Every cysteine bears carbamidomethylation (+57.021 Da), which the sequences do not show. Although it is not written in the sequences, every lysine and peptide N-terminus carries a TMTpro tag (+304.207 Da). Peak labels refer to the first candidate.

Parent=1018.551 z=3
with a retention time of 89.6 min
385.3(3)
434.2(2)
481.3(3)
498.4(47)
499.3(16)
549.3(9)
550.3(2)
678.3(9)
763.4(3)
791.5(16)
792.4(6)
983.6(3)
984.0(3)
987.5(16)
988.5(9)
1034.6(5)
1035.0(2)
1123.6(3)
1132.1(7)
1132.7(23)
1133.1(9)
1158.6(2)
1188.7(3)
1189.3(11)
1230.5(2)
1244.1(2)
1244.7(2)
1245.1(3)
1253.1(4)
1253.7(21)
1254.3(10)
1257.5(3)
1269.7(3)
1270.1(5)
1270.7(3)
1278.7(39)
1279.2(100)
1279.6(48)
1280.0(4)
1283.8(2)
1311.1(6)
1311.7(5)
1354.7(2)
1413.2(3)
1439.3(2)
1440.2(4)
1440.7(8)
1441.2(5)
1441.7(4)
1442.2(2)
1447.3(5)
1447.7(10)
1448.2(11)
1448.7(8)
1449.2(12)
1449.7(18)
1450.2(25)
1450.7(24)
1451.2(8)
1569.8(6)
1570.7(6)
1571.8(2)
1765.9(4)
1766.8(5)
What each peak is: 498.4 is y4, 385.3 is y6^2 +RD, 1132.1 is y23^2, 1188.7 is y24^2 +L, 1253.1 is y25^2 +E, 434.2 is b1 +E, 549.3 is b2 +D, 678.3 is b3 +E, 791.5 is b4 +L, 987.5 is b6 +PV, 1035.0 is b19^2, 1279.2 is b23^2, 1440.7 is b26^2 +PLL, 481.3 is y4-NH3, 1269.7 is b23-H2O^2, 763.4 is a4, 499.3 is y4 13C, 550.3 is b2 13C, 792.4 is b4 13C, 988.5 is b6 13C
Peptide: EDELPVPTAGSLGLAGAVSTDRDPLLR (90%)
Modified residues: only the fixed ones
Monoisotopic mass: 3052.6365 Da
Matched intensity: 41%
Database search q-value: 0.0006
Species: Streptomyces formicae
Order taken from the database: P5-V6, P7-S19, T20-D21, R22-D23, P24-L26

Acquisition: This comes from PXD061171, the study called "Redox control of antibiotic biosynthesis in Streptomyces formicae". The biological material was derived from Streptomyces formicae. Conditions of this sample: material: whole-cell biomass; medium: SFM agar; time: 5 days growth. Digestion was done with trypsin. Which instrument and fragmentation? Orbitrap Eclipse and CID. Low-resolution MS/MS; allow 0.5 m/z on fragment masses.